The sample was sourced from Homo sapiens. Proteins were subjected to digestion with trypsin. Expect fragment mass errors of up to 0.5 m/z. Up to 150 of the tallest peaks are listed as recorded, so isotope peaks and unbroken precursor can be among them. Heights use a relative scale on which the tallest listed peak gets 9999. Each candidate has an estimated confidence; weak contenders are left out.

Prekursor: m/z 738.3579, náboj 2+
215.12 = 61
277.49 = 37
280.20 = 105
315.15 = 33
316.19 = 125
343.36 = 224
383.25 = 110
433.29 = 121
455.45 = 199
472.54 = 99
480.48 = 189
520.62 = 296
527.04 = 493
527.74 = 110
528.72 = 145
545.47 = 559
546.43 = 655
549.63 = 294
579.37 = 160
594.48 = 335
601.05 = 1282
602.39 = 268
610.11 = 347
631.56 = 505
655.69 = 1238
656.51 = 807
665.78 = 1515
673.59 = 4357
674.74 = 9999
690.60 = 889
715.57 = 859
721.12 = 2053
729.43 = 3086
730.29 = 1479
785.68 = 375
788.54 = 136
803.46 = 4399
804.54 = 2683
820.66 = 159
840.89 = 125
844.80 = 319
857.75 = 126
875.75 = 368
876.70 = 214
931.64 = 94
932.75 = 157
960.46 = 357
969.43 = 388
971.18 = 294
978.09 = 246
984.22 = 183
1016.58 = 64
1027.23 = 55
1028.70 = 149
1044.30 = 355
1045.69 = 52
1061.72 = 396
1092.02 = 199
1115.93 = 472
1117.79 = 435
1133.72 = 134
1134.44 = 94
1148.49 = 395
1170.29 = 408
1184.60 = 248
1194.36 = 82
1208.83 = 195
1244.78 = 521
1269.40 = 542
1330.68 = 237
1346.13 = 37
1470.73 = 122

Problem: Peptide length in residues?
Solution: Number of residues: 12.

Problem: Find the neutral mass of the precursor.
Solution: Computed: 1474.701 Da. Method: (m/z − 1.00728) × 2.

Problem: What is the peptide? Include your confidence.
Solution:
1. GREEESDQIREK	99%

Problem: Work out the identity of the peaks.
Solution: 343.36 is b3, 545.47 is y4, 601.05 is b10²⁺ or b5, 655.69 is y5-H2O, 665.78 is b11²⁺, 673.59 is y5, 729.43 is p-H2O²⁺, 803.46 is b7, 804.54 is b7+i, 875.75 is y7, 876.70 is y7+i, 1244.78 is y10-H2O

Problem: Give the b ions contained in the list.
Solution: b3, b7 and b11.

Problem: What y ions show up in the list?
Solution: y4, y5 and y7.

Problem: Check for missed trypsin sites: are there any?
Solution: 2 missed, following R2 and R10.

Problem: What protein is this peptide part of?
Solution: Pre-mRNA-splicing factor ATP-dependent RNA helicase PRP16 (DHX38, Q92620), residues 989 to 1000.